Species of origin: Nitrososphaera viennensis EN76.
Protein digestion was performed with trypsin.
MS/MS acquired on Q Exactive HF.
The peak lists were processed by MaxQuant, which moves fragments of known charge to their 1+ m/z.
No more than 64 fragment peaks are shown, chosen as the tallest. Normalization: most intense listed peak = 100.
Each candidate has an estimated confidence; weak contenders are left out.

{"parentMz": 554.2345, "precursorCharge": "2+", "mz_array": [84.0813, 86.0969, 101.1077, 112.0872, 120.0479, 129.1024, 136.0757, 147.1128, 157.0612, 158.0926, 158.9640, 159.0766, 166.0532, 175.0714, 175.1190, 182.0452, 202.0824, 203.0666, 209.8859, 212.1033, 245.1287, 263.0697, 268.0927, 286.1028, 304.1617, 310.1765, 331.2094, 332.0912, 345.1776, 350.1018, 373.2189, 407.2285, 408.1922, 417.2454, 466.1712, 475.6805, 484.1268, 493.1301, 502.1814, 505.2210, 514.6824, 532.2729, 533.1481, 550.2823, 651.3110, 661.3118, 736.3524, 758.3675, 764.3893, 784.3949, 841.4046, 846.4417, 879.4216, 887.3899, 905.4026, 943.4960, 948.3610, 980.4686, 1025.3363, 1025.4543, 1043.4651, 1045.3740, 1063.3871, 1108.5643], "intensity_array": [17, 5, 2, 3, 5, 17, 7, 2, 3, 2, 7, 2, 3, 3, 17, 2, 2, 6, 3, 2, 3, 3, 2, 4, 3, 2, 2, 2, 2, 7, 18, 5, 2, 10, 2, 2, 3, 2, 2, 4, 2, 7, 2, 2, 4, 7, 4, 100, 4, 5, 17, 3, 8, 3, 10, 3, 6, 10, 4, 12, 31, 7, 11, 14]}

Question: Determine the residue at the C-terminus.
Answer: Arginine, i.e. R.

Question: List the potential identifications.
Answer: SDM[Oxidation]PEDLER (0.99)

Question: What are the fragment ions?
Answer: 86.0969 [immonium L/I]; 112.0872 [immonium R-NH3]; 158.0926 [y(1)-NH3]; 175.0714 [a(2)]; 175.1190 [y(1)]; 203.0666 [b(2)]; 286.1028 [b(3)-CH4SO]; 304.1617 [y(2)]; 332.0912 [b(3)-H2O]; 350.1018 [b(3)]; 417.2454 [y(3)]; 532.2729 [y(4)]; 661.3118 [y(5)]; 758.3675 [y(6)]; 841.4046 [y(7)-CH4SO]; 887.3899 [y(7)-H2O]; 905.4026 [y(7)]

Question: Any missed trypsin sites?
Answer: Count: 0.

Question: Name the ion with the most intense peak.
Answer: m/z 758.3675 corresponds to y(6), i.e. the last 6 residues (PEDLER), charge 1+.